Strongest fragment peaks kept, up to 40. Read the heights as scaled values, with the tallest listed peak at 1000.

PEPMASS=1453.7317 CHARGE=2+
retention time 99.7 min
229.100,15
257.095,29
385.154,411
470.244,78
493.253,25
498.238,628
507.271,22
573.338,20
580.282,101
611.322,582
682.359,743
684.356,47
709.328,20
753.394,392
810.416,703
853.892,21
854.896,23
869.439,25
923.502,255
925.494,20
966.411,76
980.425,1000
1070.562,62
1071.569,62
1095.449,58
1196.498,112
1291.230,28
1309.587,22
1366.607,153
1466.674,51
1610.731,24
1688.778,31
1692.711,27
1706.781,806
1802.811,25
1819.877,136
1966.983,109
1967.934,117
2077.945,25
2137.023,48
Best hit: C(+57.02)LQILAAGLFLPGSVGITDPC(+71.04)ESGNFR (prob. 0.40)
Marked peaks: y4 at 493.25; y5 at 580.28; y6 at 709.33; y8 at 980.43; y9 at 1095.45; y10 at 1196.50; y11 at 1309.59; y12 at 1366.61; y16 at 1706.78; y16²⁺ at 853.89; y17 at 1819.88; y20 at 2137.02; y16-H2O at 1688.78; b3-NH3 at 385.15; b4-NH3 at 498.24; b5-NH3 at 611.32; b6-NH3 at 682.36; b7-NH3 at 753.39; b8-NH3 at 810.42; b9-NH3 at 923.50; b10-NH3 at 1070.56; b10-NH3 13C at 1071.57

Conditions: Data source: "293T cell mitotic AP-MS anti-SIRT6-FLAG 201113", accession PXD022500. The sample derives from Homo sapiens. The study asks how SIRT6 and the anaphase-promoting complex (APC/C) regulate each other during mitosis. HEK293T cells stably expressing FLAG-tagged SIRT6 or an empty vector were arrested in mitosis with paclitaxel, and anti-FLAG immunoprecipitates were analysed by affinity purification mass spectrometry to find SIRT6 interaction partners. Experimental condition: strain: HEK293T; material: cells; treatment: paclitaxel (mitotic arrest); time: mitosis; medium: DMEM with 10% fetal bovine serum; extract: anti-FLAG immunoprecipitation, in-gel digest. The proteins had been digested by trypsin. The peptide ions were fragmented by HCD; the mass spectrometer was Q Exactive HF.